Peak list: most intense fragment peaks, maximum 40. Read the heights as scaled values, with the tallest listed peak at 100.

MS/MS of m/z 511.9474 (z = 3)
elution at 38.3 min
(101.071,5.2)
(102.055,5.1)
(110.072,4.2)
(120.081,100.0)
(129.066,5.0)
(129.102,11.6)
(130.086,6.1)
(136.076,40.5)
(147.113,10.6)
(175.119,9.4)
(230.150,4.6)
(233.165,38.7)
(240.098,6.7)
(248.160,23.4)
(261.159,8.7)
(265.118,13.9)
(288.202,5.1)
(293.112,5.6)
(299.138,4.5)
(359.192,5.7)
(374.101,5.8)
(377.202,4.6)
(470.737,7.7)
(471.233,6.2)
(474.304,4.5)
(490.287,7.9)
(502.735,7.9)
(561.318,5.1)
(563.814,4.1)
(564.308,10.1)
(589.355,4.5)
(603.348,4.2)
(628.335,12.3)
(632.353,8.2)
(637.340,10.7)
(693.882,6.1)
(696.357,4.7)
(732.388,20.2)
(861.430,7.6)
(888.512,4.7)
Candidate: FLEQQNK(cam)VLETK, 75%
Precursor neutral mass: 1532.820 Da
Ions assigned: 147.113 y1+; 248.160 y2+; 377.202 y3+; 490.287 y4+; 589.355 y5+; 888.512 y7+; 637.340 y10++; 693.882 y11++; 261.159 b2+; 129.102 y1-H2O+; 130.086 y1-NH3+; 230.150 y2-H2O+; 359.192 y3-H2O+; 563.814 y9-H2O++; 564.308 y9-NH3++; 628.335 y10-H2O++; 233.165 a2+; 101.071 Q immonium; 102.055 E immonium; 120.081 F immonium

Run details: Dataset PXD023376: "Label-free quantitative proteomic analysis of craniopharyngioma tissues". Organism of origin: Homo sapiens. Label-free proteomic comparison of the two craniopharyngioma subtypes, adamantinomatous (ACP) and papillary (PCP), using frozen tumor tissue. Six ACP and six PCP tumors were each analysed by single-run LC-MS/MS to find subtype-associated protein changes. Cleaved with trypsin. For these measurements the instrument was Q Exactive Plus and fragmentation was done by HCD.